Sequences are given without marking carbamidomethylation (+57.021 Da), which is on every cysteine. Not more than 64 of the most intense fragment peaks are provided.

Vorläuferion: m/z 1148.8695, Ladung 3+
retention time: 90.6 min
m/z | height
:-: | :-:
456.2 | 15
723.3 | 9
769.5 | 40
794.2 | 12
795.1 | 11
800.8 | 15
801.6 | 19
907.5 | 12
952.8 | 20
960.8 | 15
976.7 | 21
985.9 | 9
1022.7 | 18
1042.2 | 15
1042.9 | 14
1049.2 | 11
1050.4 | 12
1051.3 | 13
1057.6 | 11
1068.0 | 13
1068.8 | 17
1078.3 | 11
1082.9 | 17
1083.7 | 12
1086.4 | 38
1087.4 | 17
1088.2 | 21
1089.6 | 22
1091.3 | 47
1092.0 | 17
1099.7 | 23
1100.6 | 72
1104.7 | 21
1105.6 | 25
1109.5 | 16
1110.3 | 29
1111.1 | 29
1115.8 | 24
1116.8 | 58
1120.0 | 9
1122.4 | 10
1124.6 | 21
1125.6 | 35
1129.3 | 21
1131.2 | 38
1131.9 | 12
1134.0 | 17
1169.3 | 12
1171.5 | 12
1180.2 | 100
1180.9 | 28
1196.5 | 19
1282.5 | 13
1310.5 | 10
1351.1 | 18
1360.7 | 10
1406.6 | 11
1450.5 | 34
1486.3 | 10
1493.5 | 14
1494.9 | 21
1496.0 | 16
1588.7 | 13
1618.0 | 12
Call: LQCDVEDIIT[Phospho]PEPETSPPFPDLSSQLPPSR - very likely, 85%; other - long shot, 15%
Mods: phosphorylation on T10
Elemental formula: C147H231N36O55PS
Mass error: +0.7 ppm
Explained intensity: 33%
Cleavages seen: 9 of 29
Protein's organism: Mus musculus
Precursor neutral mass: 3443.587 Da
Assigned peaks: 456.2 = y4, 1099.7 = y10, 1196.5 = y11, 769.5 = y14²⁺, 976.7 = y18²⁺, 1089.6 = y20²⁺, 1180.2 = y21²⁺, 1351.1 = y24²⁺, 1086.4 = b9, 1493.5 = b12, 1051.3 = b18²⁺, 1131.2 = y21-H3PO4²⁺, 1169.3 = b10-H3PO4, 1124.6 = b20-H3PO4²⁺, 1486.3 = b26-H2O²⁺, 1494.9 = b27-H3PO4²⁺ or b26²⁺, 1087.4 = b9 13C

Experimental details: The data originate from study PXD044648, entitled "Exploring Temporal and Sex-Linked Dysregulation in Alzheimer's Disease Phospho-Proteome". The sample analysed here came from Mus musculus. Digestion protease: trypsin. Mass spectrometer LTQ Orbitrap Elite, fragmentation CID. Low-resolution MS/MS; allow 0.5 m/z on fragment masses.